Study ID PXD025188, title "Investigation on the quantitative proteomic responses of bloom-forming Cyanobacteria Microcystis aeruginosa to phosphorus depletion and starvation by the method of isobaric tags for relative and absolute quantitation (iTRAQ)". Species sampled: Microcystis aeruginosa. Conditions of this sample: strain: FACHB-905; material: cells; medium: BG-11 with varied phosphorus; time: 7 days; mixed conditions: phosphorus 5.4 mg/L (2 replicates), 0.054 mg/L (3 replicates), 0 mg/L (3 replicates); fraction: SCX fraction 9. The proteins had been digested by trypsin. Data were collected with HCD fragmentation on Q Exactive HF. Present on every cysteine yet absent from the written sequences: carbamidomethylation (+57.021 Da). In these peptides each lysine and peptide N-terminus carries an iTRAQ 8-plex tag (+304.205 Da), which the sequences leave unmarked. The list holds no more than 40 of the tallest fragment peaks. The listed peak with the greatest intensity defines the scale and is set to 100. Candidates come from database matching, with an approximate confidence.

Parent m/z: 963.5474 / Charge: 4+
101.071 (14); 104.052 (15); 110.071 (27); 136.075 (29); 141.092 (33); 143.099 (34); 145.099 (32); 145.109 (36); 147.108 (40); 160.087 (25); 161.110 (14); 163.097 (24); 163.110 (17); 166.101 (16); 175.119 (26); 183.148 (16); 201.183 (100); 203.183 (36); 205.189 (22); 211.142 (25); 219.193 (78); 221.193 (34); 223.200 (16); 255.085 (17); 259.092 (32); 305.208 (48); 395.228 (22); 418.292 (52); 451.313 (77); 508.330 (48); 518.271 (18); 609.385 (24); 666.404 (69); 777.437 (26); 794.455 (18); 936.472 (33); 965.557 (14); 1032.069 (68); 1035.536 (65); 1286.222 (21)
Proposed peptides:
1. IMGESNVPLAQADKPPTVILMAGLQ(deam)GTGK isolated at M+1: 80%
2. IMGESNVPLAQ(deam)ADKPPTVILMAGLQGTGK isolated at M+1: 10%
Ion assignments for the first candidate:
101.071 (14) "imm Q"; 104.052 (15) "imm M"; 110.071 (27) "?"; 136.075 (29) "?"; 141.092 (33) "?"; 143.099 (34) "?"; 145.099 (32) "?"; 145.109 (36) "?"; 147.108 (40) "?"; 160.087 (25) "?"; 161.110 (14) "?"; 163.097 (24) "?"; 163.110 (17) "?"; 166.101 (16) "?"; 175.119 (26) "?"; 183.148 (16) "?"; 201.183 (100) "?"; 203.183 (36) "?"; 205.189 (22) "?"; 211.142 (25) "?"; 219.193 (78) "?"; 221.193 (34) "?"; 223.200 (16) "?"; 255.085 (17) "?"; 259.092 (32) "?"; 305.208 (48) "tag ion"; 395.228 (22) "internal PPTV"; 418.292 (52) "b1"; 451.313 (77) "y1"; 508.330 (48) "y2"; 518.271 (18) "?"; 609.385 (24) "y3"; 666.404 (69) "y4"; 777.437 (26) "y5-H2O"; 794.455 (18) "?"; 936.472 (33) "b6"; 965.557 (14) "y7"; 1032.069 (68) "b14++"; 1035.536 (65) "b7"; 1286.222 (21) "?"